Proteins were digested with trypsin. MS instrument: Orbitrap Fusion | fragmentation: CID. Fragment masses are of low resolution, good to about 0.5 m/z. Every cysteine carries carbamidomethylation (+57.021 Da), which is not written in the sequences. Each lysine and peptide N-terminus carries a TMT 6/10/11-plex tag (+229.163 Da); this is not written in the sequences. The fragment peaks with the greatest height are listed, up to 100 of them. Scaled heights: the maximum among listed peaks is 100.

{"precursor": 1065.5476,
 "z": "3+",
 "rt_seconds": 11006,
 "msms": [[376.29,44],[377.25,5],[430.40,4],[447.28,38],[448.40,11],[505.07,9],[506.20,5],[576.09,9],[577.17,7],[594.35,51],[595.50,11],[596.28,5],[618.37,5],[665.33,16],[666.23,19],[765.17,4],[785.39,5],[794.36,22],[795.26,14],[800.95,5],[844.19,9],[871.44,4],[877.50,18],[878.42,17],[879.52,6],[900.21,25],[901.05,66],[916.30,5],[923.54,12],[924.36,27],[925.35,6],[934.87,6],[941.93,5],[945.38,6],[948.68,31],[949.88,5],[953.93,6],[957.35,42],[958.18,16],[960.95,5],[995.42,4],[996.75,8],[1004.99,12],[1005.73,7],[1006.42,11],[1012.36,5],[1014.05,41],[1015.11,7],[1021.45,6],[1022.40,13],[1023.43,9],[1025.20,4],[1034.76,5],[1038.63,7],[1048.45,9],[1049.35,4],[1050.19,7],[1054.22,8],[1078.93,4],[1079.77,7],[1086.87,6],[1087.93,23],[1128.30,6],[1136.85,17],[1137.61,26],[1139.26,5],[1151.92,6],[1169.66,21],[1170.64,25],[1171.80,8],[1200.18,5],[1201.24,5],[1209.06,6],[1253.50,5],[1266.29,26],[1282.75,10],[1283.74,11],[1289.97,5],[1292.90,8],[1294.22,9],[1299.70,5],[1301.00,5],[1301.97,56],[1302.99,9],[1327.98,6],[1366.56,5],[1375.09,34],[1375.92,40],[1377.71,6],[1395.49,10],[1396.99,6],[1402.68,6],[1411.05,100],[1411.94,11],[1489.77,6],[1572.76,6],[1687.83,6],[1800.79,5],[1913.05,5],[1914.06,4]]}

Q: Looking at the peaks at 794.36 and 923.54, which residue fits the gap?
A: Delta = 129.18; match: glutamate (E) (residue mass 129.04).

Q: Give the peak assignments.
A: y1+ = 376.29; y2+ = 447.28; y3+ = 594.35; y4+ = 665.33; y5+ = 794.36; y6+ = 923.54; y7+ = 1022.40; y8+ = 1169.66; y9+ = 1282.75; y19++ = 1209.06; b6+ = 877.50; b8+ = 1048.45; b12+ = 1572.76; b13++ = 844.19; b14++ = 900.21; b15++ = 957.35; b18++ = 1136.85; b22++ = 1375.09; y10-H2O+ = 1377.71; y19-H2O++ = 1200.18; b16-H2O++ or b16-NH3++ = 1004.99; y1+ 13C = 377.25; y2+ 13C = 448.40; y3+ 13C = 595.50; y5+ 13C = 795.26; y7+ 13C = 1023.43; b8+ 13C = 1049.35

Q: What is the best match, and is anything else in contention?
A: TVTCSVGNSYCNNLLIFVEEAFAK, probability 99%